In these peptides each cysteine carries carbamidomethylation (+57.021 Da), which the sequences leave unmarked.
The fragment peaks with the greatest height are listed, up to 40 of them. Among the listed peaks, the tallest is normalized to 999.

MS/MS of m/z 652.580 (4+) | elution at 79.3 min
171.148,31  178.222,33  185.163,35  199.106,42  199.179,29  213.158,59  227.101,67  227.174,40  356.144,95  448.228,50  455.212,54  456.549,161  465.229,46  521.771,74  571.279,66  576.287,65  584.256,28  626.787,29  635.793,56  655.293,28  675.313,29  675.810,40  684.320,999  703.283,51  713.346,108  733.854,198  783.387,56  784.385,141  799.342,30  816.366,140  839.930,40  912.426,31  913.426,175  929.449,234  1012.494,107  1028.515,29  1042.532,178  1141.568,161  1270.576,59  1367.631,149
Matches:
#1 GK[GG]NCELLLVVPEEVEAHQSWR (prob. 99%)
Mods: a diglycine remnant of ubiquitin on K2
Theoretical neutral mass: 2606.2911 Da
Bonds covered: 13 of 20
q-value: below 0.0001
Organism: Homo sapiens
Observed mass: 2606.291 Da
Assignments:
171.148,31[?]  178.222,33[?]  185.163,35[int. LV-CO]  199.106,42[int. PE-CO]  199.179,29[int. LL-CO]  213.158,59[int. LV]  227.101,67[int. PE]  227.174,40[int. LL]  356.144,95[int. PEE]  448.228,50[y3]  455.212,54[int. VPEE]  456.549,161[y11+++]  465.229,46[b7++]  521.771,74[b8++]  571.279,66[?]  576.287,65[y4]  584.256,28[int. PEEVE]  626.787,29[y10-H2O++]  635.793,56[y10++]  655.293,28[int. PEEVEA]  675.313,29[y11-H2O++]  675.810,40[y11-NH3++]  684.320,999[y11++]  703.283,51[b5]  713.346,108[y5]  733.854,198[y12++]  783.387,56[y13++]  784.385,141[y6]  799.342,30[b6-NH3]  816.366,140[b6]  839.930,40[y14++]  912.426,31[b7-NH3]  913.426,175[y7]  929.449,234[b7]  1012.494,107[y8]  1028.515,29[?]  1042.532,178[b8]  1141.568,161[?]  1270.576,59[y10]  1367.631,149[y11]

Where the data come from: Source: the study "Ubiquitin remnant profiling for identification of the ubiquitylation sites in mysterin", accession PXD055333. Sample from Homo sapiens. The proteins underwent trypsin digestion. The peptide ions were fragmented by HCD; the mass spectrometer was Orbitrap Fusion Lumos.